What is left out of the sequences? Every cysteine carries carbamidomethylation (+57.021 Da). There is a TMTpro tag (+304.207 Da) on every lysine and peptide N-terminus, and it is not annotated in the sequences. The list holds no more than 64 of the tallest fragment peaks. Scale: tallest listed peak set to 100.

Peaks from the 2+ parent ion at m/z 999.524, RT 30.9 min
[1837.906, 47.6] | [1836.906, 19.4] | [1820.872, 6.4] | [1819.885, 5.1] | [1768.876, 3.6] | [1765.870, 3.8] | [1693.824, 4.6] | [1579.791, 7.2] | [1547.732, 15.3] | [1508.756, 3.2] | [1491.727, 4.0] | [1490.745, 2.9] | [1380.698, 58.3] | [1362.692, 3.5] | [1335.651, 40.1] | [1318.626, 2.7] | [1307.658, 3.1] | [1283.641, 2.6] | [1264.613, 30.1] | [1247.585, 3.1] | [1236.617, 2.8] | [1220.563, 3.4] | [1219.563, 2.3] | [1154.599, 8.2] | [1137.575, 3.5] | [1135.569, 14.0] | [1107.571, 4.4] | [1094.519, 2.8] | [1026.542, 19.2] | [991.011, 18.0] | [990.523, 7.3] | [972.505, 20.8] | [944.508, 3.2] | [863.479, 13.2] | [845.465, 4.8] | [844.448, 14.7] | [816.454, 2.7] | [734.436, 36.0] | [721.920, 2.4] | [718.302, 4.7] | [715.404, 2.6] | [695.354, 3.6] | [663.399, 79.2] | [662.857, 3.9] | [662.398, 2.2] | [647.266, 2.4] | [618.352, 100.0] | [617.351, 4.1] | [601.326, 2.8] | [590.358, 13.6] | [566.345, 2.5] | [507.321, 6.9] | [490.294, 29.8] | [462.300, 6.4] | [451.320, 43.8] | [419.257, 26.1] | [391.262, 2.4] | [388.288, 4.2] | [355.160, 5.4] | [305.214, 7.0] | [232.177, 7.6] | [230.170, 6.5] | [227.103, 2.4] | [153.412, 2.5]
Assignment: NAQPEQYEAPDK (0.99)
Molecular formula: C75[13C]14H138N18[15N]4O29
Calculated mass: 1997.0351 Da
Backbone bonds with an ion: 11 of 11
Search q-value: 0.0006
Termini: one end was not made by the enzyme
Fragment ions: 451.320: y1; 566.345: y2; 663.399: y3; 734.436: y4; 863.479: y5; 1026.542: y6; 1154.599: y7; 1283.641: y8; 1380.698: y9; 1508.756: y10; 1579.791: y11; 419.257: b1; 490.294: b2; 618.352: b3; 715.404: b4; 844.448: b5; 972.505: b6; 1135.569: b7; 1264.613: b8; 1335.651: b9; 1547.732: b11; 845.465: y5-H2O; 1137.575: y7-NH3; 1362.692: y9-H2O; 1490.745: y10-H2O; 1491.727: y10-NH3; 601.326: b3-NH3; 1247.585: b8-NH3; 1318.626: b9-NH3; 391.262: a1; 462.300: a2; 590.358: a3; 816.454: a5; 944.508: a6; 1107.571: a7; 1236.617: a8; 1307.658: a9; 990.523: parent-H2O(2+); 991.011: parent-NH3(2+); 227.103: internal PE; 355.160: internal QPE; 647.266: internal PEQYE; 718.302: internal PEQYEA; 305.214: intact tag

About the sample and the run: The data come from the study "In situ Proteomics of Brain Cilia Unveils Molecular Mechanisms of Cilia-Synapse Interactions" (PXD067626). The sample analysed here came from Mus musculus. Proteins were proteolysed with trypsin. The experiment used HCD for fragmentation.